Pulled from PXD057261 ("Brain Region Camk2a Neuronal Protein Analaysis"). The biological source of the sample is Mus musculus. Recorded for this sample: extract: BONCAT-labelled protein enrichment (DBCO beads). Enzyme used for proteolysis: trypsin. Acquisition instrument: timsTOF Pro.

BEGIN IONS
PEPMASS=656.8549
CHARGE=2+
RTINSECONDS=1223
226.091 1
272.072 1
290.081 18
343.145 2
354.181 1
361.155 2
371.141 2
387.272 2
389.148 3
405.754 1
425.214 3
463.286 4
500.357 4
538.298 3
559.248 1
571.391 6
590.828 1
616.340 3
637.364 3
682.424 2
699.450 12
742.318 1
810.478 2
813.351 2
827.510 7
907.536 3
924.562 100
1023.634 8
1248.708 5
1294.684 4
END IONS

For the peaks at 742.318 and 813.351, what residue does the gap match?
That is a gap of 71.033, so it matches alanine (A) (residue mass 71.037).

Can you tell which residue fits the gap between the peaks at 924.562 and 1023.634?
Between the peaks lies a gap of 99.072, matching valine (V), for which the residue mass is 99.068.

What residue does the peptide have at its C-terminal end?
That is arginine (R).

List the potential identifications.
{"[Formyl]-NM[Oxidation]VPQQALVIR": "high, 90%"}

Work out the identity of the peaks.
{"272.072": "b_2-18", "290.081": "b_2", "361.155": "a_3", "371.141": "b_3-18", "387.272": "y_3", "389.148": "b_3", "425.214": "int. PQQA", "500.357": "y_4", "538.298": "int. PQQAL", "571.391": "y_5", "637.364": "int. PQQALV", "682.424": "y_6-17", "699.450": "y_6", "742.318": "b_6", "810.478": "y_7-17", "813.351": "b_7", "827.510": "y_7", "907.536": "y_8-17", "924.562": "y_8", "1023.634": "y_9"}

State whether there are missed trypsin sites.
No site was missed.